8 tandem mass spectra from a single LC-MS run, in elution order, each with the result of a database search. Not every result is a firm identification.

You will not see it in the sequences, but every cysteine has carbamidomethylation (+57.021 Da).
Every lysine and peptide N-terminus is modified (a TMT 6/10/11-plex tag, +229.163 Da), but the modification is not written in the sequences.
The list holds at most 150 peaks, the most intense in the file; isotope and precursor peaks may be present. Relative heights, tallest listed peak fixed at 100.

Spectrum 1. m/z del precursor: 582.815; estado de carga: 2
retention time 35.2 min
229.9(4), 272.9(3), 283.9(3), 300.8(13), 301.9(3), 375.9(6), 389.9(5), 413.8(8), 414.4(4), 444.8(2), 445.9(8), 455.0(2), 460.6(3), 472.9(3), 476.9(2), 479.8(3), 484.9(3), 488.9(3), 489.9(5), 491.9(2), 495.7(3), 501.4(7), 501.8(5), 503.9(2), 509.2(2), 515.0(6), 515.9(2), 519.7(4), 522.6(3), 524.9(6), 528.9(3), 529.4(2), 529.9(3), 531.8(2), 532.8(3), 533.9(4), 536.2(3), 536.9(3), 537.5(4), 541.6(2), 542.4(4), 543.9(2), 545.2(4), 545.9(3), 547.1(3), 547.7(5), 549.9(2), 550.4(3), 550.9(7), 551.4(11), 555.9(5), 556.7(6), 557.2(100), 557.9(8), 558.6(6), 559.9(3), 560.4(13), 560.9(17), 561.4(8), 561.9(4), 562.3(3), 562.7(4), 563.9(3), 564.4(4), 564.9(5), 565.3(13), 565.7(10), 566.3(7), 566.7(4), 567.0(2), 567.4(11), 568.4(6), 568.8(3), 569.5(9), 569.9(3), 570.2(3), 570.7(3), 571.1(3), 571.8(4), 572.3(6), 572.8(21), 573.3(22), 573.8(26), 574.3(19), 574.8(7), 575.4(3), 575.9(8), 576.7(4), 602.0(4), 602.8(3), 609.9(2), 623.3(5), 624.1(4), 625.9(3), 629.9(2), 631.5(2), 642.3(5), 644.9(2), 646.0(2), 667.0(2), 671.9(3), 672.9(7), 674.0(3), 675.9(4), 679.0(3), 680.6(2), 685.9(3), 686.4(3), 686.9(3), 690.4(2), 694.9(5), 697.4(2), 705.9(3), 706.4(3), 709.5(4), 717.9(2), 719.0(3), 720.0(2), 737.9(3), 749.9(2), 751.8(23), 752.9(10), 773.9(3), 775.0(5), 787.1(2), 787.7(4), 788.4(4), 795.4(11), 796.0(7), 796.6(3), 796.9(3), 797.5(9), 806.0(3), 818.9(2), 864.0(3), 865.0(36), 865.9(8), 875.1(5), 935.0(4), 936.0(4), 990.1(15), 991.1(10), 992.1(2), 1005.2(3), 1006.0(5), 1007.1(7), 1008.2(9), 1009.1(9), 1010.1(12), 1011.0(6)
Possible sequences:
1) CVLATTDR (prob. 55%)
Neutral mass: 1163.615 Da
Annotated peaks: 573.8: precursor-H2O²⁺

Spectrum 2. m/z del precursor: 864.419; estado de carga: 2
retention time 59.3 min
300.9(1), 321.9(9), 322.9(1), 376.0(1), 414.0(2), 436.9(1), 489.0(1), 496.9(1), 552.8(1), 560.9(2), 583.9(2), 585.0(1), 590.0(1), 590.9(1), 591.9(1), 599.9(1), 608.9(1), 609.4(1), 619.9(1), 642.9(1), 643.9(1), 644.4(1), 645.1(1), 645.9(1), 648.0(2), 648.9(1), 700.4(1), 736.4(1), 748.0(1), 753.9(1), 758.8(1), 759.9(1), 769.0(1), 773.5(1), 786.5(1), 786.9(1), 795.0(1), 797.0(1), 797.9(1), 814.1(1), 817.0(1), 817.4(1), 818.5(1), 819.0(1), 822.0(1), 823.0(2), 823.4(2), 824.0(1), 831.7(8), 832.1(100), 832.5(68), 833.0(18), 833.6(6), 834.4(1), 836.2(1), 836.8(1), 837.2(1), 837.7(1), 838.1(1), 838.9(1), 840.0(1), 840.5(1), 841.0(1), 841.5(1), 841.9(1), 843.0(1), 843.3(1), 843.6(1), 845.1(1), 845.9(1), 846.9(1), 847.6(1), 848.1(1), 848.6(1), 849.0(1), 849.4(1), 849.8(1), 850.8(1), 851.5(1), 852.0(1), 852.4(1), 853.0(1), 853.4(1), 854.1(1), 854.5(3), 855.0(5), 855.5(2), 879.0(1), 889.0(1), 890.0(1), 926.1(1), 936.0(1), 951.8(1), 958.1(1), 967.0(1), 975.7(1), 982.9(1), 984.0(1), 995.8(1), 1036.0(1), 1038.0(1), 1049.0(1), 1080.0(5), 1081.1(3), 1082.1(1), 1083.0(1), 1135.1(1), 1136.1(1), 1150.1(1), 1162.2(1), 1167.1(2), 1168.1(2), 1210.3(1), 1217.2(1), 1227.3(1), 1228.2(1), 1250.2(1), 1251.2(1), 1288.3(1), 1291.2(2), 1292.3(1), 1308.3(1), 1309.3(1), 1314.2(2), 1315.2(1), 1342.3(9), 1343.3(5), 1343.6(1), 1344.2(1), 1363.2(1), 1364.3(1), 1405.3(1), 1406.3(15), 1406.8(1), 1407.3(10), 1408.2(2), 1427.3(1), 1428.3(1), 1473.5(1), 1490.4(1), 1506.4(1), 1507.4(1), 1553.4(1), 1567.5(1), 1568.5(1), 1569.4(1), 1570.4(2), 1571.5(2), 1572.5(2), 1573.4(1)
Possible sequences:
1) ALM(ox)SPGSCLEDFR (prob. 30%)
Neutral mass: 1726.823 Da
Annotated peaks: 321.9: y2, 648.0: b4, 648.9: b4 isotope, 855.0: precursor-H2O²⁺, 1080.0: y9, 1081.1: y9 isotope, 1167.1: y10, 1168.1: y10 isotope, 1291.2: b10, 1292.3: b10 isotope, 1406.3: b11

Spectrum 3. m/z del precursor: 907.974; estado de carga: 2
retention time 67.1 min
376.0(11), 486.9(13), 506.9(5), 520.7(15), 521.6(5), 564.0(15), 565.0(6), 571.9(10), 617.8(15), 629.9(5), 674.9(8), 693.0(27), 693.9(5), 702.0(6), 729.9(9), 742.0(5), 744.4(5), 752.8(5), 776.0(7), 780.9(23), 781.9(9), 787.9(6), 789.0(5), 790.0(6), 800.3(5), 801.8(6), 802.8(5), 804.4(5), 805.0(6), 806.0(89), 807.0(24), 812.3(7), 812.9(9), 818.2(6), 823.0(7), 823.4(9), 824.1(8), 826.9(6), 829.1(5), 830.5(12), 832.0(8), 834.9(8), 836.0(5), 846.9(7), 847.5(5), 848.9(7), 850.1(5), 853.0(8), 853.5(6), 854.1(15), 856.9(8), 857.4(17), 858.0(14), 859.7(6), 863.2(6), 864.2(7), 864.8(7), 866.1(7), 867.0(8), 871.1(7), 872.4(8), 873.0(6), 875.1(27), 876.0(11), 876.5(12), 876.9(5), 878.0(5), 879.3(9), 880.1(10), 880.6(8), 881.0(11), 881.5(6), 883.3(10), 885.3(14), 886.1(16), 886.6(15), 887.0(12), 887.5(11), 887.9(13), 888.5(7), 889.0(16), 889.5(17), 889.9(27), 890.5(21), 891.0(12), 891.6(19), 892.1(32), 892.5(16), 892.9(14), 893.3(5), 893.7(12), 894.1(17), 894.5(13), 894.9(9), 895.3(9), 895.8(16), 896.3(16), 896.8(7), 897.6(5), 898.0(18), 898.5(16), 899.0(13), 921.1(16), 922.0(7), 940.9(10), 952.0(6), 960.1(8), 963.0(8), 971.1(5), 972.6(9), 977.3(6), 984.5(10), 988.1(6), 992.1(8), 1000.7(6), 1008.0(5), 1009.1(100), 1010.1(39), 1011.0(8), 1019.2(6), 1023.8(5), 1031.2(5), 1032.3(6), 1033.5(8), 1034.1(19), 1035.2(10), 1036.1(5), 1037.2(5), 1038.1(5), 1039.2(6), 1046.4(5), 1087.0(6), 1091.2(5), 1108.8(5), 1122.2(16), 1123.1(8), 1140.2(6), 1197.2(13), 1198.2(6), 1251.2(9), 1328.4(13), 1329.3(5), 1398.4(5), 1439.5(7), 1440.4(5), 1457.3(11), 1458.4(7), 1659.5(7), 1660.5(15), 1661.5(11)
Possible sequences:
1) QEMYIDLQ(deam)GMK (prob. 98%)
Elemental formula: C74[13C]8H133N15[15N]2O24S2
Neutral mass: 1813.933 Da
Stretches of unproven order: none
Annotated peaks: 376.0: y1, 486.9: b2, 506.9: y2, 564.0: y3, 565.0: y3 isotope, 617.8: b3, 693.0: y4, 693.9: y4 isotope, 780.9: b4, 781.9: b4 isotope, 806.0: y5, 807.0: y5 isotope, 866.1: a5, 894.1: b5, 898.5: precursor-H2O²⁺, 921.1: y6, 922.0: y6 isotope, 992.1: b6-NH3, 1009.1: b6, 1010.1: b6 isotope, 1034.1: y7, 1035.2: y7 isotope, 1122.2: b7, 1123.1: b7 isotope, 1197.2: y8, 1198.2: y8 isotope, 1251.2: b8, 1328.4: y9, 1329.3: y9 isotope, 1457.3: y10, 1458.4: y10 isotope

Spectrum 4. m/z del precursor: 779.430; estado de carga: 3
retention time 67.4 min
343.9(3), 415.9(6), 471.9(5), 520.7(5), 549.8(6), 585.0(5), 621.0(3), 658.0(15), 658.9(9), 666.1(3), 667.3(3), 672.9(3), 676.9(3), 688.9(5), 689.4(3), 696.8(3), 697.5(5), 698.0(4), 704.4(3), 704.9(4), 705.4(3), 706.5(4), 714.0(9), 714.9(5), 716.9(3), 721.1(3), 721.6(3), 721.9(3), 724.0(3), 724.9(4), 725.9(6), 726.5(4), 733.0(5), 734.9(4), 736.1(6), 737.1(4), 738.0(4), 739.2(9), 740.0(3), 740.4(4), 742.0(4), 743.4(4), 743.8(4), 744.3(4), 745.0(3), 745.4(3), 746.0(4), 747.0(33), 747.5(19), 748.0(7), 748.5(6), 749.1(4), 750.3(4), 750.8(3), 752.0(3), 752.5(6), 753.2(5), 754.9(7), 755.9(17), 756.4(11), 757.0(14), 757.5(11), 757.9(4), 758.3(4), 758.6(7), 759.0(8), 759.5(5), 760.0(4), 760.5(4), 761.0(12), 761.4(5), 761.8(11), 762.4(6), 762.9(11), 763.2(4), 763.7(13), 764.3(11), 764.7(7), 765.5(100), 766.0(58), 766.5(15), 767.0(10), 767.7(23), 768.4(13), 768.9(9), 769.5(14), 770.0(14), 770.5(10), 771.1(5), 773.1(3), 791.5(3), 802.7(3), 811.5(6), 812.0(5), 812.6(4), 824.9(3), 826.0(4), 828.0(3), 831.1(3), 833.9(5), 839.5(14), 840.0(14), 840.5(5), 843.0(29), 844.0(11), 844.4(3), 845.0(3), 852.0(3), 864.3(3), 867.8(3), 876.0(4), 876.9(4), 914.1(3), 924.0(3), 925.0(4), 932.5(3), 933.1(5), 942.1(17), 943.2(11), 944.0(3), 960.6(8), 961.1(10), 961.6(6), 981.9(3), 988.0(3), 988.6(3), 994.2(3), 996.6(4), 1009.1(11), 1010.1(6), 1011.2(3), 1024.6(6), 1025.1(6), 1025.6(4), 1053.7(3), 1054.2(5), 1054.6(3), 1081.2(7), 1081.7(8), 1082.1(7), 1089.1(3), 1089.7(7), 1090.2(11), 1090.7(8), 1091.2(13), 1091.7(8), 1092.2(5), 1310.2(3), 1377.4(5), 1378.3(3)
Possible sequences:
1) NQLEEVPSALPRN(deam)LEQLR (prob. 65%)
2) N(deam)QLEEVPSALPRNLEQLR (prob. 15%)
3) NQLEEVPSALPRNLEQ(deam)LR (prob. 5%)
Species: Homo sapiens
Neutral mass: 2335.268 Da
Annotated peaks for the leading candidate: 343.9: b1, 415.9: y3, 471.9: b2, 585.0: b3, 658.0: y5, 714.0: b4, 714.9: b4 isotope, 747.0: y13²⁺, 840.0: b13²⁺, 843.0: b5, 844.0: b5 isotope, 942.1: b6, 943.2: b6 isotope, 961.1: b15²⁺, 1009.1: y8-NH3, 1010.1: y8-NH3 isotope, 1081.7: b17²⁺

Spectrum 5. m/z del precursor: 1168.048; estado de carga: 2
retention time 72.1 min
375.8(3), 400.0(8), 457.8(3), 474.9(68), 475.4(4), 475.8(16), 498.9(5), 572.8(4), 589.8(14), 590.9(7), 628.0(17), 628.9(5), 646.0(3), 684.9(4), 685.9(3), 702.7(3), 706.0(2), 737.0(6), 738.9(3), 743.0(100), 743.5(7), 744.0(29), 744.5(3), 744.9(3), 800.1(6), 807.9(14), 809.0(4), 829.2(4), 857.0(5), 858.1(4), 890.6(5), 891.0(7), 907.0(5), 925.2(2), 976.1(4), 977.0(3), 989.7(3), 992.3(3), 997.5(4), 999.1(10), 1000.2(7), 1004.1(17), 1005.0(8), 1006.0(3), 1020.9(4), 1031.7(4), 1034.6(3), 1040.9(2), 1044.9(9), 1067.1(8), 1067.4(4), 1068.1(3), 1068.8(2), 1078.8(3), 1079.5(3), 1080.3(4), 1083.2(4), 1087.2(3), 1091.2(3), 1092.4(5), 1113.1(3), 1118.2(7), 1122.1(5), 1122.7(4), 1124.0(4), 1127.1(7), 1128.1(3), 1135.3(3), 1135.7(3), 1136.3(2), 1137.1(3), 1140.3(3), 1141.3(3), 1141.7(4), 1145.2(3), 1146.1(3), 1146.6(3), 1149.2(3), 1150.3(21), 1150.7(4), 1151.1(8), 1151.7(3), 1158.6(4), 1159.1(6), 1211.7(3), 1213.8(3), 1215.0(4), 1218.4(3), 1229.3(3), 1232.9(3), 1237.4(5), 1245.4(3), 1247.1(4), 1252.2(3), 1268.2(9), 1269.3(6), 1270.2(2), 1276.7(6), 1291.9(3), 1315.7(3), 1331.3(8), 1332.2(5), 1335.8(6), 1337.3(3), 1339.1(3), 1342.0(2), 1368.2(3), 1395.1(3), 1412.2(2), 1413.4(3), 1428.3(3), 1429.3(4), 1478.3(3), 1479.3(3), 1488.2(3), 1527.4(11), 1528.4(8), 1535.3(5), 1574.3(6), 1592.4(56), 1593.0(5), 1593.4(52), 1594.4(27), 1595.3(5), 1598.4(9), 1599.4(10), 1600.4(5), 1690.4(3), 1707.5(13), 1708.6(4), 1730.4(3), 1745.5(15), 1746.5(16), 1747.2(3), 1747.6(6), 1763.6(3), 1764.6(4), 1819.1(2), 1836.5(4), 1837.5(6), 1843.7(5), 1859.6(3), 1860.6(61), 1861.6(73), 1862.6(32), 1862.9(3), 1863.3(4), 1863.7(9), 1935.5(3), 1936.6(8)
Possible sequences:
1) VAVEDGGFYTCVAFN(deam)GQDR (prob. 95%)
Elemental formula: C99[13C]4H152N25[15N]O34S
Species: Homo sapiens
Neutral mass: 2334.081 Da
Stretches of unproven order: V1-A2, Y9-T10, G16-R19
Annotated peaks: 400.0: b2, 457.8: y4-NH3, 474.9: y4, 498.9: b3, 589.8: y5, 590.9: y5 isotope, 628.0: b4, 628.9: b4 isotope, 737.0: y6, 743.0: b5, 800.1: b6, 807.9: y7, 809.0: y7 isotope, 857.0: b7, 907.0: y8, 976.1: a8, 1004.1: b8, 1005.0: b8 isotope, 1067.1: y9, 1149.2: b9-H2O, 1268.2: b10, 1269.3: b10 isotope, 1331.3: y11, 1332.2: y11 isotope, 1428.3: b11, 1478.3: y12, 1479.3: y12 isotope, 1527.4: b12, 1528.4: b12 isotope, 1535.3: y13, 1574.3: y14-H2O, 1592.4: y14, 1598.4: b13, 1599.4: b13 isotope, 1707.5: y15, 1708.6: y15 isotope, 1745.5: b14, 1746.5: b14 isotope, 1836.5: y16, 1860.6: b15, 1861.6: b15 isotope, 1935.5: y17

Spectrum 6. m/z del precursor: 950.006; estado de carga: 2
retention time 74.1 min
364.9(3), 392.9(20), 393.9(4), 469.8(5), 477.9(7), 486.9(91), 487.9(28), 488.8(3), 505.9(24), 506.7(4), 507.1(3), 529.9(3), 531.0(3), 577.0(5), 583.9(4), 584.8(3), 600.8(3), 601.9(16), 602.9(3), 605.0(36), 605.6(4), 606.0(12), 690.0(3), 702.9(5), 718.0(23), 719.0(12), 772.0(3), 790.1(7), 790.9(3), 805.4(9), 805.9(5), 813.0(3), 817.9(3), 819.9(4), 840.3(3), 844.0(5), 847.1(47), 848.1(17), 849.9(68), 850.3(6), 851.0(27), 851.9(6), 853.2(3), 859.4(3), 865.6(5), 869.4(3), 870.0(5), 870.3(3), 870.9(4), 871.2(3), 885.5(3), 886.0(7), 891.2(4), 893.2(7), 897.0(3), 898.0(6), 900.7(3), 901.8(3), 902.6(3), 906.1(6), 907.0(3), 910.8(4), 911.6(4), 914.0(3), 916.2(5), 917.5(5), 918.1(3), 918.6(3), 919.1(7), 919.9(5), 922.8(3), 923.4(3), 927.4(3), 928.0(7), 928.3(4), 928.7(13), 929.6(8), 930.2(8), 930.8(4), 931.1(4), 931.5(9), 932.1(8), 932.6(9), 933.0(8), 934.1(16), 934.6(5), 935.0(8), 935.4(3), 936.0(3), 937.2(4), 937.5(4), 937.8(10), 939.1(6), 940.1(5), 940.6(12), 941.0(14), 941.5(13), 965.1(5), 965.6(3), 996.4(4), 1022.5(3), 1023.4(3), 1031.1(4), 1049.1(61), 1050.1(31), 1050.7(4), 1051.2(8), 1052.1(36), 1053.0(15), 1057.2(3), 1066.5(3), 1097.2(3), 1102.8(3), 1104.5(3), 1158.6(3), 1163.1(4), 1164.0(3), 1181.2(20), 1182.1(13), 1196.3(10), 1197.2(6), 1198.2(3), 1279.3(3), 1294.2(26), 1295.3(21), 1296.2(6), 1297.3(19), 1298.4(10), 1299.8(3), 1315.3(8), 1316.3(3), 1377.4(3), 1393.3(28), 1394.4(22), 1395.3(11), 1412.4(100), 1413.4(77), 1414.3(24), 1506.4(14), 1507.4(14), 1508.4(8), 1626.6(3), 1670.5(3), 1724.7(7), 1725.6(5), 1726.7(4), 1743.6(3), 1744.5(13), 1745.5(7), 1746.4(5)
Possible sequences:
1) YIVLESDFTN(deam)NVVR (prob. 98%)
Elemental formula: C83[13C]4H136N19[15N]O27
Species: Homo sapiens
Neutral mass: 1897.997 Da
Stretches of unproven order: N11-R14
Annotated peaks: 364.9: a1, 392.9: b1, 393.9: b1 isotope, 477.9: a2, 486.9: y4, 505.9: b2, 506.7: b2 isotope, 577.0: a3, 583.9: y5-H2O, 601.9: y5, 602.9: y5 isotope, 605.0: b3, 702.9: y6, 718.0: b4, 719.0: b4 isotope, 847.1: b5, 848.1: b5 isotope, 906.1: a6, 916.2: b6-H2O, 934.1: b6, 940.6: precursor-H2O²⁺, 965.1: y8, 1031.1: b7-H2O, 1049.1: b7, 1050.1: b7 isotope, 1052.1: y9, 1053.0: y9 isotope, 1163.1: y10-H2O, 1181.2: y10, 1182.1: y10 isotope, 1196.3: b8, 1197.2: b8 isotope, 1279.3: b9-H2O, 1294.2: y11, 1295.3: y11 isotope, 1297.3: b9, 1298.4: b9 isotope, 1393.3: y12, 1412.4: b10, 1413.4: b10 isotope, 1506.4: y13, 1507.4: y13 isotope

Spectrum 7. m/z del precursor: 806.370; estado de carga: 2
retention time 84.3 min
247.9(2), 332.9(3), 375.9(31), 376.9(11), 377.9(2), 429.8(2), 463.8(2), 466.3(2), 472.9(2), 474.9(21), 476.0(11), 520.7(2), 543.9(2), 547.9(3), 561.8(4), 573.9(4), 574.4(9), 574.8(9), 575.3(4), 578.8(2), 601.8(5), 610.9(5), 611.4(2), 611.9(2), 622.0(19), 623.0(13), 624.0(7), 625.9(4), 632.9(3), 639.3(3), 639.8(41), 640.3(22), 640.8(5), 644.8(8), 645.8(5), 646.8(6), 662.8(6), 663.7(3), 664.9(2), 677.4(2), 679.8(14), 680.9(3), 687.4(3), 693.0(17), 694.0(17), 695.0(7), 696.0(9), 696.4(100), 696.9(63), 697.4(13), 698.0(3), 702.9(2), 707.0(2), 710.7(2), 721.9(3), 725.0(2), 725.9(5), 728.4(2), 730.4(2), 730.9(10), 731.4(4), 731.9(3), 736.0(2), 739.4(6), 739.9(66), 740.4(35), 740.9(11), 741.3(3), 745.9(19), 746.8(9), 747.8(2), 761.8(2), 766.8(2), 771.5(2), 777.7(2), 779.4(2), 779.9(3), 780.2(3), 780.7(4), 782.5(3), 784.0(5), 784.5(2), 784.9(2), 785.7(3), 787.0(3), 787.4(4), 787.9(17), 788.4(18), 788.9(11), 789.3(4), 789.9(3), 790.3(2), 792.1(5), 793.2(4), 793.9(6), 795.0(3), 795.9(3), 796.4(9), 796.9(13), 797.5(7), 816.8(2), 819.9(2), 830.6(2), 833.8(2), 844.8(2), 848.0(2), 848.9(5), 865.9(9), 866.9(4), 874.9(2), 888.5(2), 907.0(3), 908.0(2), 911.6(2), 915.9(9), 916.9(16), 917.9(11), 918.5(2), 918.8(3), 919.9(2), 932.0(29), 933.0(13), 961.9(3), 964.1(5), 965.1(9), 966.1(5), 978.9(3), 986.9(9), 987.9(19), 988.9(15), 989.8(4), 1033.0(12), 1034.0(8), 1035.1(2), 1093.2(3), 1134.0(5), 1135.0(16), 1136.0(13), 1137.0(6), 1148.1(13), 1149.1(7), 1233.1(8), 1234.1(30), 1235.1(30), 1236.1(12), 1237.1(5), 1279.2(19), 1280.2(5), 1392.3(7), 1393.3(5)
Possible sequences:
1) NECLWTDMLSN (prob. 70%)
Neutral mass: 1610.725 Da
Annotated peaks: 332.9: y3, 463.8: y4, 472.9: b2, 561.8: y5-NH3, 578.8: y5, 632.9: b3, 679.8: y6, 680.9: y6 isotope, 745.9: b4, 746.8: b4 isotope, 796.9: precursor-H2O²⁺, 848.0: y7-H2O, 865.9: y7, 866.9: y7 isotope, 932.0: b5, 933.0: b5 isotope, 1033.0: b6, 1034.0: b6 isotope, 1148.1: b7, 1149.1: b7 isotope, 1279.2: b8, 1280.2: b8 isotope, 1392.3: b9, 1393.3: b9 isotope

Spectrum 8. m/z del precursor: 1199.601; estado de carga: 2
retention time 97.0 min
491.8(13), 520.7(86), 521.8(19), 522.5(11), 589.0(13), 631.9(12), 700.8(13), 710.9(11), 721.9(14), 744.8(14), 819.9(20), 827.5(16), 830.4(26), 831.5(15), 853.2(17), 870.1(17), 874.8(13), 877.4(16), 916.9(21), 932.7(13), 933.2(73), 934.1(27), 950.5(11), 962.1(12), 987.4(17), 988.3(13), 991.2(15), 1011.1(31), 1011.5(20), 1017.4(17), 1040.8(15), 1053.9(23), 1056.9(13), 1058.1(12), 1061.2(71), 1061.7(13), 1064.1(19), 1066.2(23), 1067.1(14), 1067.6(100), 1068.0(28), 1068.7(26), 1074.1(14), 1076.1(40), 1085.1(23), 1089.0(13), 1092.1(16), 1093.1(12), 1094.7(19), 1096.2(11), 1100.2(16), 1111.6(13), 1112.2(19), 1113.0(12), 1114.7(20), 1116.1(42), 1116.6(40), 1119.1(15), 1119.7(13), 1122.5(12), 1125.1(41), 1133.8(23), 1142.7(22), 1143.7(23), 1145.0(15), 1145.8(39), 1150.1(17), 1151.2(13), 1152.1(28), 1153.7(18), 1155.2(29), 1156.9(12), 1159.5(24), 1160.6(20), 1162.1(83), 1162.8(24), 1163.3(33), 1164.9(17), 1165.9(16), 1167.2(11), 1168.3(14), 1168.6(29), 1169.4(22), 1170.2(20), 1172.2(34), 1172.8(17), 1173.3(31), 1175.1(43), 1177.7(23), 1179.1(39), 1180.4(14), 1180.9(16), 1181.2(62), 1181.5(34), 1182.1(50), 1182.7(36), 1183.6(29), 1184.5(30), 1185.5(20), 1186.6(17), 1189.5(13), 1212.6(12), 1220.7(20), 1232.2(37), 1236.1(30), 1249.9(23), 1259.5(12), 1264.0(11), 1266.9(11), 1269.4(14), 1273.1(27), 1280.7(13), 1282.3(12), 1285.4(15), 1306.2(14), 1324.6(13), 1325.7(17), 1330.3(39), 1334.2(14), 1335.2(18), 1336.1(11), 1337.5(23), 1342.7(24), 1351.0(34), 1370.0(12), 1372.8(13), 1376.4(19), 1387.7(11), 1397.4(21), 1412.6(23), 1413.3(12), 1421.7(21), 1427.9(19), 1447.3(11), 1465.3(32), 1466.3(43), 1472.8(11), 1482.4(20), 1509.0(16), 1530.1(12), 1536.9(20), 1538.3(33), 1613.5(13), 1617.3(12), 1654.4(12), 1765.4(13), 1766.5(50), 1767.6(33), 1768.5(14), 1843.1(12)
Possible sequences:
1) AGLYGEIGATGDFGDIGDTINL (prob. 25%)
Neutral mass: 2397.187 Da
Annotated peaks: 631.9: y6, 933.2: b7, 934.1: b7 isotope, 1061.2: b9, 1064.1: y10, 1179.1: y11, 1236.1: y12, 1337.5: y13, 1465.3: y15, 1538.3: b14, 1766.5: b16, 1767.6: b16 isotope

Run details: In terms of species, the sample is from Homo sapiens. Experimental condition: material: lens capsule; fraction: 21% acetonitrile elution step. The digest was prepared with trypsin. Instrument: Orbitrap Fusion; fragmentation: CID. Fragment masses are of low resolution, good to about 0.5 m/z.